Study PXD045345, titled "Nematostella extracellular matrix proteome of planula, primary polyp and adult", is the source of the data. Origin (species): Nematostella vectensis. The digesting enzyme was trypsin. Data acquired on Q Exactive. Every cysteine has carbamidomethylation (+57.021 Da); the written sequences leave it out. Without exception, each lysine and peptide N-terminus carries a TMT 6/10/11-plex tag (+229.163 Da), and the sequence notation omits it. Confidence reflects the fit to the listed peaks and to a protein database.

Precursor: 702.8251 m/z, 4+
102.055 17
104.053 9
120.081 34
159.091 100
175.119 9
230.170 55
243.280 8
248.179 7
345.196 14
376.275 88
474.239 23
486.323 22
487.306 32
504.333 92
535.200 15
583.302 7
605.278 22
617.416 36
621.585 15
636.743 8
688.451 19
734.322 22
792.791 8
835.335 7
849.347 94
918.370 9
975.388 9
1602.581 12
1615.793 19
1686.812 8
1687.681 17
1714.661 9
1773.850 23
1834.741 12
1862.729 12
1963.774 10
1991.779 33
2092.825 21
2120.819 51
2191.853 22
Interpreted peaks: 102.055 [immonium E], 104.053 [immonium M], 120.081 [immonium F], 159.091 [immonium W], 230.170 [cleaved tag], 345.196 [b_1], 376.275 [y_1], 474.239 [b_2], 486.323 [y_2-18], 487.306 [y_2-17], 504.333 [y_2], 605.278 [b_3], 617.416 [y_3], 688.451 [y_4], 734.322 [b_4], 849.347 [b_5], 1602.581 [b_12], 1686.812 [y_13], 1773.850 [y_14], 1834.741 [a_14], 1862.729 [b_14], 1963.774 [a_15], 1991.779 [b_15], 2092.825 [a_16], 2120.819 [b_16], 2191.853 [b_17]
Proposed peptides: {"DEMEDWSAGEANLFEEALQK plus a calcium ion in place of two protons (+37.947 Da), site not determined": "90%"}